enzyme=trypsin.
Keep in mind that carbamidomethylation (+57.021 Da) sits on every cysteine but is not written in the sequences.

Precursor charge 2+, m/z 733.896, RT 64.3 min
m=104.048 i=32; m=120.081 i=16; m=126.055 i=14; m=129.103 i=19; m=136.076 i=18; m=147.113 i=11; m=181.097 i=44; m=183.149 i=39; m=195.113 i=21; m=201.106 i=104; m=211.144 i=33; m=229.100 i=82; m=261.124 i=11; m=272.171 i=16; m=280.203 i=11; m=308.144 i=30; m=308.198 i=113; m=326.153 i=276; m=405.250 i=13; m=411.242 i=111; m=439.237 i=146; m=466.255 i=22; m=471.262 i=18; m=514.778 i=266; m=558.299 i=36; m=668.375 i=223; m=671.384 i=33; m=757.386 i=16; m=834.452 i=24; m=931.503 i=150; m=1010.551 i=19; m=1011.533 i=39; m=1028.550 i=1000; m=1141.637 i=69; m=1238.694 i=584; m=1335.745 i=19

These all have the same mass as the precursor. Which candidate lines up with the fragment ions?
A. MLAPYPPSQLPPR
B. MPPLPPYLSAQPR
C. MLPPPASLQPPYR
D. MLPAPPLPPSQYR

Which one? B, MPPLPPYLSAQPR. b and y ions that find a matching peak: 3 for A, 16 for B, 7 for C and 2 for D.

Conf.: 99%
Annotated peaks: y2 272.17, y4 471.26, y5 558.30, y6 671.38, y7 834.45, y8 931.50, y8 2+ 466.26, y9 1028.55, y9 2+ 514.78, y10 1141.64, y11 1238.69, y12 1335.75, y12 2+ 668.38, b2 229.10, b3 326.15, b4 439.24, y9-H2O 1010.55, y9-NH3 1011.53, b3-H2O 308.14, a2 201.11, a4 411.24, internal PL-CO 183.15, internal PP 195.11, internal PL 211.14, internal PY 261.12, internal PPL 308.20, internal PPLP 405.25, imm Y 136.08